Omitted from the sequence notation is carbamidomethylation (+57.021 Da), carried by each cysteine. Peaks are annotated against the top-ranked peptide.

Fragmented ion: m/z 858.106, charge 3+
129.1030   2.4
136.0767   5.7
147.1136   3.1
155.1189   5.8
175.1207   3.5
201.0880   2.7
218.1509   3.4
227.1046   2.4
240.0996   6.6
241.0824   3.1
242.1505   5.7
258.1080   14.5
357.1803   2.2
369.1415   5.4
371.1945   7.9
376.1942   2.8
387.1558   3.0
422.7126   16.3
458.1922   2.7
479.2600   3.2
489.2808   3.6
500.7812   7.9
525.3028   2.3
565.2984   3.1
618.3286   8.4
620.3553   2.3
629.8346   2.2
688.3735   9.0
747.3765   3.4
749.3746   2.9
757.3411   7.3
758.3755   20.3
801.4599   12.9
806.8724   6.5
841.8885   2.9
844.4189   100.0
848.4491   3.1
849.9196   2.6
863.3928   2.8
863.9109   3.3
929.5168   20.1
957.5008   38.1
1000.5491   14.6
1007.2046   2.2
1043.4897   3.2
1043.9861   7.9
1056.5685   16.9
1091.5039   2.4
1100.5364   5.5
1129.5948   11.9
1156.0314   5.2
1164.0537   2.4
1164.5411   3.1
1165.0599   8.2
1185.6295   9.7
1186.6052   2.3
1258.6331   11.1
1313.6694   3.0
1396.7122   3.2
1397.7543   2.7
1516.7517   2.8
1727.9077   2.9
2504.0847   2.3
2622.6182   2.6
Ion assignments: 136.0767 -> Y immonium, 175.1207 -> y1, 201.0880 -> int(AE), 227.1046 -> int(PE), 240.0996 -> int(QE-18), 242.1505 -> int(LQ), 258.1080 -> int(QE), 357.1803 -> int(QEV), 369.1415 -> int(EEQ-18), 371.1945 -> int(QEI), 376.1942 -> y3, 387.1558 -> int(EEQ), 422.7126 -> y7(2+), 458.1922 -> int(QAEE), 479.2600 -> y8(2+), 489.2808 -> y4, 618.3286 -> y5, 747.3765 -> y6, 844.4189 -> y7, 957.5008 -> y8, 1056.5685 -> y9, 1185.6295 -> y10, 1313.6694 -> y11
What it could be:
- (+42.01)-LQEIYLQAEEQEVLPEELSNR (90%)
PTMs: acetylation on the N-terminus | Formula: C112H178N28O41 | Share of listed intensity explained: 54% | Backbone bonds with an ion: 10 of 20 | Order not fixed by the main ion series: L1-E10, S19-N20

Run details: The biological material was derived from Homo sapiens. Proteins were subjected to digestion with trypsin. Method used for fragmentation: HCD.